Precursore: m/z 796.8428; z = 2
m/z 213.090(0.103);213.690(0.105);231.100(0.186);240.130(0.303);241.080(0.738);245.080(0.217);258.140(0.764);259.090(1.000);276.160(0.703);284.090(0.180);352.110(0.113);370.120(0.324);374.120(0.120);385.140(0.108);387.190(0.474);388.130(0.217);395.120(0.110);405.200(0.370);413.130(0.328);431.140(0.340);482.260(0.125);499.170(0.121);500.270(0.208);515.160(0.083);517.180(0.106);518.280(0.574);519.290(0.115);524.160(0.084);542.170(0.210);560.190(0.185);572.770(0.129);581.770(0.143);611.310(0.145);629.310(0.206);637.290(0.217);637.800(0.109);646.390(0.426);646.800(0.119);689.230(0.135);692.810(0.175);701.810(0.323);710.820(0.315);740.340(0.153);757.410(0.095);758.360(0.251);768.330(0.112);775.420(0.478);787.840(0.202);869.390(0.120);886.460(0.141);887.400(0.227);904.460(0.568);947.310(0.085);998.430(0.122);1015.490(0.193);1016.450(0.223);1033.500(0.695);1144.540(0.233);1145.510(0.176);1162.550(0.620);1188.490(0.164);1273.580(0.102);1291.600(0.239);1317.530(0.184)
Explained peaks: 241.080 -> int(EE-H2O), 258.140 -> y(2)-H2O, 259.090 -> int(EE), 276.160 -> y(2), 284.090 -> b(3)-H2O, 374.120 -> int(DEE), 387.190 -> y(3)-H2O, 405.200 -> y(3), 413.130 -> b(4)-H2O, 431.140 -> b(4), 500.270 -> y(4)-H2O, 517.180 -> int(EEEE), 518.280 -> y(4), 542.170 -> b(5)-H2O, 560.190 -> b(5), 572.770 -> y(9)-H2O++, 581.770 -> y(9)++, 637.290 -> y(10)-H2O++, 689.230 -> b(6), 701.810 -> y(11)-H2O++, 710.820 -> y(11)++, 757.410 -> y(6)-H2O, 768.330 -> y(12)++, 775.420 -> y(6), 787.840 -> p-H2O++, 886.460 -> y(7)-H2O, 904.460 -> y(7), 947.310 -> b(8), 1015.490 -> y(8)-H2O, 1033.500 -> y(8), 1144.540 -> y(9)-H2O, 1145.510 -> y(9)-NH3, 1162.550 -> y(9), 1188.490 -> b(10), 1273.580 -> y(10)-H2O, 1291.600 -> y(10), 1317.530 -> b(11)
Putative peptide: GDEEEEEEKLEEK (prob. 0.99)
Modifications: none; Molecular formula: C64H101N15O32; Calculated monoisotopic mass: 1591.6737 Da; Error: -1.7 ppm; Source protein: Calnexin (Canx, P35565); Residues: 538-550; Residues the ladder does not order: E12-K13

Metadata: Origin (species): Rattus norvegicus. Proteolysis: trypsin. Acquired on Q Exactive HF-X.